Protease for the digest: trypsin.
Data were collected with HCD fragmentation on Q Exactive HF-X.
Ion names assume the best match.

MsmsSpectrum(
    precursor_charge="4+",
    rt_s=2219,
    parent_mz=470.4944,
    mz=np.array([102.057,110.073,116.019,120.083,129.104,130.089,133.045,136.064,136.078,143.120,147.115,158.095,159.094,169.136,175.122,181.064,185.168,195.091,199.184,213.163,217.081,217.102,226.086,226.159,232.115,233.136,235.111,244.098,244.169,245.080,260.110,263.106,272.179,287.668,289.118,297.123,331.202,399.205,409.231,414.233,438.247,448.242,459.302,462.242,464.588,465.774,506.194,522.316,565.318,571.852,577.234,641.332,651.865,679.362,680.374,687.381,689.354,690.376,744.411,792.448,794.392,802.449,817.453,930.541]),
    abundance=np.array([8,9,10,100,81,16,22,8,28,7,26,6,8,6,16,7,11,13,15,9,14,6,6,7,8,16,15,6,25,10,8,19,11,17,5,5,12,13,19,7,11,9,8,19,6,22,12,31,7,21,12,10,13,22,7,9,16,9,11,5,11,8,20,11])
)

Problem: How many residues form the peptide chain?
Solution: 16 residues in total.

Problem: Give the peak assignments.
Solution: 147.12 y1 +K; 244.17 y2 +P; 331.20 y3 +S; 459.30 y4 +K; 287.67 y5^2 +D; 689.35 y6 +D; 817.45 y7 +K; 409.23 y7^2; 930.54 y8 +I; 465.77 y8^2; 522.32 y9^2 +I; 571.85 y10^2 +V; 651.87 y11^2 +C(cam); 687.38 y12^2 +A; 744.41 y13^2 +N; 263.11 b2 +FD; 506.19 b4 +EN; 577.23 b5 +A; 129.10 y1-H2O; 130.09 y1-NH3; 226.16 y2-H2O; 235.11 a2; 185.17 internal VI-CO; 213.16 internal VI; 226.09 internal EN-H2O; 232.12 internal C(cam)V-CO; 244.10 internal EN; 245.08 internal DE; 260.11 internal C(cam)V; 102.06 Imm-E; 120.08 Imm-F; 133.05 Imm-C(cam)

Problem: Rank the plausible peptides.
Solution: {"FDENAC(cam)VIIKDDKSPK": "99%"}

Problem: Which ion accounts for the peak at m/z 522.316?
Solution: The ion observed at m/z 522.316 is y9^2. It represents the last 9 residues (IIKDDKSPK), charge 2+.

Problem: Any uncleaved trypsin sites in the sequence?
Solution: 2 missed, following K10 and K13.

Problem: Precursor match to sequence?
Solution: Taking 470.4871 as the calculated m/z, the error equals +15.5 ppm.

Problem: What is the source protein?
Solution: Large ribosomal subunit protein uL14 (rplNA, A0A1D2JVB3, Brochothrix thermosphacta), residues 79 to 94.